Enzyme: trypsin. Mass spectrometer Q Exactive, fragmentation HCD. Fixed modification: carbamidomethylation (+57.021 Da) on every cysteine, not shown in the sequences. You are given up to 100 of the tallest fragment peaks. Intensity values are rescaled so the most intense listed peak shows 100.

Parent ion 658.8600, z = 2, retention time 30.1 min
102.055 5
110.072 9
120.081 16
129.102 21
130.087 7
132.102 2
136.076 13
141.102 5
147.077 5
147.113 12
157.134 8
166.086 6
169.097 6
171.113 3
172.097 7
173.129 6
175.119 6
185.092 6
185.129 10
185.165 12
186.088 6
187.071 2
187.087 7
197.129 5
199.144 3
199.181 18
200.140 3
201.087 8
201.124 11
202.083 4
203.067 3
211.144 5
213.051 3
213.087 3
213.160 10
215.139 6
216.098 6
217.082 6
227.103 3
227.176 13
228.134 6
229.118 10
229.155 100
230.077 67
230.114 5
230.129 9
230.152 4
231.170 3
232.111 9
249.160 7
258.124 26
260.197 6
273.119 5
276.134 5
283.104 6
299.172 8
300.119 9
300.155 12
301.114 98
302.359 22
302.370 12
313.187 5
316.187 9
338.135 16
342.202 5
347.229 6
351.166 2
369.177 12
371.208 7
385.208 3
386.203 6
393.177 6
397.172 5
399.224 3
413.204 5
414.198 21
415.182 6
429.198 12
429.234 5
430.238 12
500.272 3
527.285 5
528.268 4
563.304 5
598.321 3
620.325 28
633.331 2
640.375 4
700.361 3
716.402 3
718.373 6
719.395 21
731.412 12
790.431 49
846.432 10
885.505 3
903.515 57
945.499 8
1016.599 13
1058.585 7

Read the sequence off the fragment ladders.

The neutral mass of the precursor (m/z 658.8600, 2+) is 1315.705 Da.

y fragments, read from the C-terminus, starting with one water and one proton (19.018):
y1 147.113: +128.095 = K
y2 260.197: +113.084 = L/I
y3 347.229: +87.032 = S
y5 563.304: +216.075 = maybe D + T, or E + S; order not shown
y6 620.325: +57.021 = G
y7 719.395: +99.070 = V
y8 790.431: +71.036 = A
y9 903.515: +113.084 = L/I
y10 1016.599: +113.084 = L/I
From the final y ion to the whole peptide (MH+): 300.11 = maybe H + Y, or N + W; order not shown

From the N-terminus, the b series, with one proton (1.007) as its origin:
b2 230.077: +229.070 = maybe D + N; order not shown
b3 301.114: +71.037 = A
b4 414.198: +113.084 = L/I
b5 527.285: +113.087 = L/I
b6 598.321: +71.036 = A

From these steps alone: [229.070 Da]ALLAVG[216.075 Da]SLK. Leu and Ile weigh the same, so both are written L.

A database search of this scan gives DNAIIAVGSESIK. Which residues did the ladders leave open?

The gap of 229.070 is DN, calculated 229.070.
The gap of 216.075 is SE, calculated 216.075.
The peptide's calculated mass is 1315.698 Da.

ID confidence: near certain, 99%
Peaks accounted for:
102.055 → immonium E
129.102 → y1-H2O
130.087 → y1-NH3
147.113 → y1
202.083 → a2
213.051 → b2-NH3
228.134 → AVG internal
230.077 → b2
260.197 → y2
273.119 → a3
283.104 → b3-H2O
299.172 → NAI internal
301.114 → b3
347.229 → y3
386.203 → a4
397.172 → b4-NH3
414.198 → b4
527.285 → b5
563.304 → y5
598.321 → b6
620.325 → y6
719.395 → y7
790.431 → y8
885.505 → y9-H2O
903.515 → y9
1016.599 → y10